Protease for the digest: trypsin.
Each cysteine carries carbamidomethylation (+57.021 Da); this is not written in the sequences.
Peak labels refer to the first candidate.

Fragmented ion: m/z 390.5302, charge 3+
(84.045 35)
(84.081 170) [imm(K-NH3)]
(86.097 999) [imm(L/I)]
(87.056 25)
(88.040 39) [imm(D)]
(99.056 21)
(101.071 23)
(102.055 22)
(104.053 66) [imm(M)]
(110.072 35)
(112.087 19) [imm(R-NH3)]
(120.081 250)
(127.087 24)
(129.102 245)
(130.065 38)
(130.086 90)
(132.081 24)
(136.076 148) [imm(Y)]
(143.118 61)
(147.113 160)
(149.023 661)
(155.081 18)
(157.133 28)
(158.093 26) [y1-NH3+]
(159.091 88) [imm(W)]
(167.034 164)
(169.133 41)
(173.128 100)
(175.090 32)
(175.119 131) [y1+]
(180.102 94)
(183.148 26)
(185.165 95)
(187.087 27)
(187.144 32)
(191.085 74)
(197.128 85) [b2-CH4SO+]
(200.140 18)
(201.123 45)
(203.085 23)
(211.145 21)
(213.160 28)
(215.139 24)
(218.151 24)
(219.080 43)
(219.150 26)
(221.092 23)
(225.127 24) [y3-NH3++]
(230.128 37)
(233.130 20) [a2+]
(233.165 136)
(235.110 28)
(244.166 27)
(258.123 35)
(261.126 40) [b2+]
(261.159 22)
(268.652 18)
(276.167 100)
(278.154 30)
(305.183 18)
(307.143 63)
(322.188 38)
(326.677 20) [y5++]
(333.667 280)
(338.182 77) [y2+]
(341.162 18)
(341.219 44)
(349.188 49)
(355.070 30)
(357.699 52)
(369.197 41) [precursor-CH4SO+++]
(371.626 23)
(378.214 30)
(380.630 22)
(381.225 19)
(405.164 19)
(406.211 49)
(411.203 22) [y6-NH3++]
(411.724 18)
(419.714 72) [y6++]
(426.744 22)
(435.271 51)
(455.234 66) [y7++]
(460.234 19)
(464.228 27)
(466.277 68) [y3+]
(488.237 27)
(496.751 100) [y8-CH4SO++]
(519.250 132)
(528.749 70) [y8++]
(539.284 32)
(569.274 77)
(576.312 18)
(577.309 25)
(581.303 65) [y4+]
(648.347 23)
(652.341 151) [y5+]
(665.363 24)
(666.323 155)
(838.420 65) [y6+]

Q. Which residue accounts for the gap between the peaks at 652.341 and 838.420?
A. The gap is 186.079, which matches tryptophan (W), residue mass 186.079.

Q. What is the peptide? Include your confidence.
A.
- IM[+15.9949]AWADKYR, 99%

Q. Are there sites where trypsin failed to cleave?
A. No cut occurred after K7, so the count is 1.